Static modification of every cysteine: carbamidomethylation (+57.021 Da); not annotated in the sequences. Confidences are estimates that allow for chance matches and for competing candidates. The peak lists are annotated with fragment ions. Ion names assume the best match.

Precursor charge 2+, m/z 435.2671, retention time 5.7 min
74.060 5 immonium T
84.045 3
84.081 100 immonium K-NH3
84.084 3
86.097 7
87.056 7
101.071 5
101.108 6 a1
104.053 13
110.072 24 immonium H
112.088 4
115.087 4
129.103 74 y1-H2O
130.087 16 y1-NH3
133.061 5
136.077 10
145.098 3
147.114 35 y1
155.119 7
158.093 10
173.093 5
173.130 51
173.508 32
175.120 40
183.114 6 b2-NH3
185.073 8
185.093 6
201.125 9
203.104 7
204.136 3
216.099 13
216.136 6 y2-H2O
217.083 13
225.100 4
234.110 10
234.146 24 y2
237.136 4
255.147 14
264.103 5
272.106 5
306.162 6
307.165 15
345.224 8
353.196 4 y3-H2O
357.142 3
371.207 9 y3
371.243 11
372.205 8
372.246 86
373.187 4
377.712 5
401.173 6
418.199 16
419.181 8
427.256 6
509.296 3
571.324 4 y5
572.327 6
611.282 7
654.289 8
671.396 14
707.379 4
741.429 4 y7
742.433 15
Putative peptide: KAVTVHSK
Confidence in the match: secure, 99%
Modified residues: none; Chemical formula: C38H68N12O11; Share of listed intensity explained: 37%; Cleavages seen: 5 of 7; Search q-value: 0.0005; Observed mass: 868.520 Da

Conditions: The analysed material came from Saccharomyces cerevisiae. Recorded for this sample: method: nano C18 LC, Orbitrap Fusion DDA, label-free. Proteolysis: trypsin. The technique used to fragment the peptides was HCD.